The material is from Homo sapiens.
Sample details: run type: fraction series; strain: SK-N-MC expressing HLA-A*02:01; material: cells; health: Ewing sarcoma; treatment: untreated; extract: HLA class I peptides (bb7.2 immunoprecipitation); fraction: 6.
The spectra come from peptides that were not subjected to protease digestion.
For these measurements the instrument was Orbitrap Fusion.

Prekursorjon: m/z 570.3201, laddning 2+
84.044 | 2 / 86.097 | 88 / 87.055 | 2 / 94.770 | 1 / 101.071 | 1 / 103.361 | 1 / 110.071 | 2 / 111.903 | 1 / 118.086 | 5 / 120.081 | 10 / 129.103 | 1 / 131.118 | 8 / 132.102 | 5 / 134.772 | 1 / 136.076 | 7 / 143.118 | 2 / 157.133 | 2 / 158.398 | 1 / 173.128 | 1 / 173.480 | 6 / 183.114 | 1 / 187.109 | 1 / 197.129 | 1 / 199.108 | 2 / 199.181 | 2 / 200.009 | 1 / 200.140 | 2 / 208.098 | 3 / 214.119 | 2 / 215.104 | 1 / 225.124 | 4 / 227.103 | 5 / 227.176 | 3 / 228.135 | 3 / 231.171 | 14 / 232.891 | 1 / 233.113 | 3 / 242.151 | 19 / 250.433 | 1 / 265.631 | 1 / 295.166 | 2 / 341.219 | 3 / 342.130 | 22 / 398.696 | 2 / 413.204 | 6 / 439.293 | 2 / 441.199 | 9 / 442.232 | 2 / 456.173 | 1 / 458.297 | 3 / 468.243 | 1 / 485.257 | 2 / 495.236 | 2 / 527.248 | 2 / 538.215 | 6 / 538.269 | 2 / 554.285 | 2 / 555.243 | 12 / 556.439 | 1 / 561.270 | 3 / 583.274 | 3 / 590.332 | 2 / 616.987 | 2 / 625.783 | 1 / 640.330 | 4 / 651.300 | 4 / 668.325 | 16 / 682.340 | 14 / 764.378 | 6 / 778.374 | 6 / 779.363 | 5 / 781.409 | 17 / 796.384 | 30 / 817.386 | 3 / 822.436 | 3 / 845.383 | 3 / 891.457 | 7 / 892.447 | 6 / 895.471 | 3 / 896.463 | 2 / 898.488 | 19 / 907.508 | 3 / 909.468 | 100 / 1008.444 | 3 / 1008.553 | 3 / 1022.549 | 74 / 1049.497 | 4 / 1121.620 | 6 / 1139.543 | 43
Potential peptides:
1. LQPEDVNLLV: 99%
Chemical formula: C51H86N12O17
Monoisotopic mass: 1138.6234 Da
Cleavages seen: 7 of 9
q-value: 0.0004
Protein: Sodium/myo-inositol cotransporter (SLC5A3, P53794)
Residues: 598-607
Protein's organism: Homo sapiens
Precursor neutral mass: 1138.626 Da
Stretches of unproven order: L1-Q2, P3-E4
Peak labels:
* 84.044 = imm(E-H2O)
* 86.097 = imm(L/I)
* 87.055 = imm(N)
* 101.071 = imm(Q)
* 118.086 = y1
* 187.109 = int. DV-CO
* 199.108 = int. PE-CO
* 199.181 = int. LL-CO
* 200.140 = int. NL-CO
* 214.119 = int. VN
* 215.104 = int. DV
* 225.124 = b2-NH3
* 227.103 = int. PE
* 227.176 = int. LL
* 228.135 = int. NL
* 231.171 = y2
* 242.151 = b2
* 341.219 = int. NLL
* 342.130 = int. PED
* 441.199 = int. PEDV
* 442.232 = int. DVNL
* 458.297 = y4
* 468.243 = b4
* 555.243 = int. PEDVN
* 583.274 = b5
* 668.325 = int. PEDVNL
* 682.340 = b6
* 778.374 = b7-H2O
* 779.363 = b7-NH3
* 796.384 = b7
* 891.457 = b8-H2O
* 892.447 = b8-NH3
* 898.488 = y8
* 909.468 = b8
* 1022.549 = b9